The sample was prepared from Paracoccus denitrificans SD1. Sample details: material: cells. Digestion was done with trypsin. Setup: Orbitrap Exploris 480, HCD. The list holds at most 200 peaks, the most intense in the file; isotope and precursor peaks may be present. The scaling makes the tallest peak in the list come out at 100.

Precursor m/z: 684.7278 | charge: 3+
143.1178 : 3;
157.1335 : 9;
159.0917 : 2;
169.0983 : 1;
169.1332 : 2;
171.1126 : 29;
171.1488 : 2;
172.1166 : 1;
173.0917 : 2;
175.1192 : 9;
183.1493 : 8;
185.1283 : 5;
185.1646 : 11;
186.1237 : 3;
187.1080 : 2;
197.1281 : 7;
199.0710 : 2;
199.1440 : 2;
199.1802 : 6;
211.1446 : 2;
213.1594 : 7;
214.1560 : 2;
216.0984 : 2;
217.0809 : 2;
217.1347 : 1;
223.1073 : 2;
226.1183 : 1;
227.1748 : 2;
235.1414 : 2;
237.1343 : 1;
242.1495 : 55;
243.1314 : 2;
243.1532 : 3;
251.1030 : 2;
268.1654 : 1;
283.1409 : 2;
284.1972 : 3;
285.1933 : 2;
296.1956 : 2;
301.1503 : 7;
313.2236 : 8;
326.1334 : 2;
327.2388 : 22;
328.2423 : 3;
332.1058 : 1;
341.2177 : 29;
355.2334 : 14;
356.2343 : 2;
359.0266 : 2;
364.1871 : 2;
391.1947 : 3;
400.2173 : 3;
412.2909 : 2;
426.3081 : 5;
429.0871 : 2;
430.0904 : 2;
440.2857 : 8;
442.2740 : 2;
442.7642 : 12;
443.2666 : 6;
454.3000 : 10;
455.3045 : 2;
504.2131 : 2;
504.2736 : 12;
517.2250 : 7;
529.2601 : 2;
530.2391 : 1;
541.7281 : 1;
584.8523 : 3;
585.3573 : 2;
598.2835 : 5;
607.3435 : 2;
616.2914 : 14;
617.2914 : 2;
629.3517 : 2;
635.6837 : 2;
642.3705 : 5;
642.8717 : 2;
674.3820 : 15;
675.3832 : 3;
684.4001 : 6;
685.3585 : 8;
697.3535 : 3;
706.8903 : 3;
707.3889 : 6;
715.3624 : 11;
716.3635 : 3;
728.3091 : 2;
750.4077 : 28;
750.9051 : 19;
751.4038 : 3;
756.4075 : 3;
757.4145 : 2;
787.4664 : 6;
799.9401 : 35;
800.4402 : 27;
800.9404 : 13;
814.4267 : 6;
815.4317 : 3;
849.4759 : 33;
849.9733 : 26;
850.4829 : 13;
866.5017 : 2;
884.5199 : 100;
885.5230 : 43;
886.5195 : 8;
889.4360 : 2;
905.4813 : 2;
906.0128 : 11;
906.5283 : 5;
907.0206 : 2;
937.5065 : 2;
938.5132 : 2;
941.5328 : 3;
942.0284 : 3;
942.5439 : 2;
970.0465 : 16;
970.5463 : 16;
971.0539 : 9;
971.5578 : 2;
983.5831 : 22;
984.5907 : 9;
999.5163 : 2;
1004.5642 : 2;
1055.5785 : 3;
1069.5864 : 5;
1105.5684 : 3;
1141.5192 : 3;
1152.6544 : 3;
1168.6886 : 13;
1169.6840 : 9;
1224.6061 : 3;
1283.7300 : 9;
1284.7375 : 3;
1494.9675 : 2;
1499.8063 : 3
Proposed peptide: IGAIVVSEDGKVPLGILSER
Conf.: 99%
PTMs: none
Formula: C91H158N24O29
Precursor mass error: -0.5 ppm
Protein: Putative signal-transduction protein with CBS domains (Pden_4477, A1BAJ7)
Residues: 36-55
Taxon: Paracoccus denitrificans
Precursor neutral mass: 2051.162 Da
Labelled peaks: 884.5199 (y8), 242.1495 (b3), 885.5230 (y8 13C), 799.9401 (y15(2+)), 849.4759 (y16(2+)), 171.1126 (b2), 341.2177 (internal GAIV), 750.4077 (y14(2+)), 800.4402 (y15(2+) 13C), 849.9733 (y16(2+) 13C), 327.2388 (a4), 983.5831 (y9), 750.9051 (y14(2+) 13C), 970.5463 (y19(2+) 13C), 970.0465 (y19(2+)), 674.3820 (y6), 355.2334 (b4), 1168.6886 (y11), 800.9404 (y15(2+) 13C2), 442.7642 (y8(2+)), 504.2736 (y4), 185.1646 (internal IV-CO), 906.0128 (y17(2+)), 454.3000 (b5), 1169.6840 (y11 13C), 1283.7300 (y12), 971.0539 (y19(2+) 13C2), 984.5907 (y9 13C), 175.1192 (y1), 157.1335 (internal AI-CO), 886.5195 (y8 13C2), 183.1493 (internal PL-CO), 301.1503 (internal DGK), 213.1594 (internal IV), 197.1281 (internal VP), 443.2666 (y8(2+) 13C), 199.1802 (internal IL-CO), 787.4664 (y7), 1069.5864 (b11), 642.3705 (y12(2+)), 426.3081 (a5), 185.1283 (internal AI), 584.8523 (y11(2+)), 1499.8063 (y14), 675.3832 (y6 13C), 328.2423 (a4 13C), 186.1237 (internal GK), 284.1972 (internal AIV), 391.1947 (y3), 243.1532 (b3 13C), 751.4038 (y14(2+) 13C2), 1284.7375 (y12 13C), 143.1178 (a2), 706.8903 (y13(2+)), 941.5328 (y18(2+)), 400.2173 (internal DGKV), 942.0284 (y18(2+) 13C), 214.1560 (a3), 285.1933 (internal GKV), 642.8717 (y12(2+) 13C), 187.1080 (internal VS), 217.0809 (internal SE), 866.5017 (y8-H2O), 585.3573 (y11(2+) 13C), 199.0710 (internal SE-H2O), 199.1440 (internal VV), 171.1488 (internal VV-CO), 356.2343 (b4 13C), 227.1748 (internal IL), 971.5578 (y19(2+) 13C3), 211.1446 (internal PL), 169.1332 (internal VP-CO), 455.3045 (b5 13C), 332.1058 (internal SED), 268.1654 (internal PLG), 172.1166 (b2 13C), 169.0983 (internal VS-H2O)